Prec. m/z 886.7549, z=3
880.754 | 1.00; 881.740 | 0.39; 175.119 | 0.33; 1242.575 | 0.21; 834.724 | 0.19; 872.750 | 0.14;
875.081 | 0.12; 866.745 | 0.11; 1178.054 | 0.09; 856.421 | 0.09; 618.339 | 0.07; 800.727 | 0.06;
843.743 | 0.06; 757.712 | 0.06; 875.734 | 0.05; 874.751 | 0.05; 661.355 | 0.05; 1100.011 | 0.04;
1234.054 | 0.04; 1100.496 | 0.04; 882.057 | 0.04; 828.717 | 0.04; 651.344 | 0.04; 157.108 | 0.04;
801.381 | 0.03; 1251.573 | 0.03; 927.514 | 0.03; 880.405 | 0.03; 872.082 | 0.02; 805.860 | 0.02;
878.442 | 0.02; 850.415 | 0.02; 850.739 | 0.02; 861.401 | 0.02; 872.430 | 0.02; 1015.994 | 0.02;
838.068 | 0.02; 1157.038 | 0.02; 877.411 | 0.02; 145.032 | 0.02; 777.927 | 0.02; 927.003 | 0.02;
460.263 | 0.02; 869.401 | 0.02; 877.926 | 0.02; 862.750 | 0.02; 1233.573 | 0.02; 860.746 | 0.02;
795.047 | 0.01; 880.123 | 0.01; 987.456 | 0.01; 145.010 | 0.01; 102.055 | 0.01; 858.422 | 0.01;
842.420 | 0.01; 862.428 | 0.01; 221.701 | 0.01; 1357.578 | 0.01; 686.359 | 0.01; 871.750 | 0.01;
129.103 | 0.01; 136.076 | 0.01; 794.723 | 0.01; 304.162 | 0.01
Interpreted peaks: y1 (175.119), y2 (304.162), y3 (460.263), y5 (686.359), y10^2 (651.344), y12^2 (777.927), y15^2 (927.003), y18^3 (757.712), y19^3 (800.727), y20^3 (843.743), b11 (1357.578), b13^2 (805.860), b18^2 (1100.011), b19^2 (1178.054), b20^2 (1242.575), y1-H2O (157.108), b20-H2O^2 (1233.573), b20-NH3^2 (1234.054), a1 (102.055), precursor-H2O^3 (880.754)
Putative peptide: EEEC[+57.0215]EEGQIPRPRPQHPERER
Posterior probability: 0.85
Mods: carbamidomethylation on C4; Molecular formula: C108H172N38O39S; Mass error: +2.4 ppm; Intensity explained: 52%; Specificity: one end was not made by the enzyme

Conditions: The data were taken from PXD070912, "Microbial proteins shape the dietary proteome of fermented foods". Proteins were proteolysed with trypsin. Tandem mass spectra were obtained on Orbitrap Exploris 480 by means of HCD fragmentation.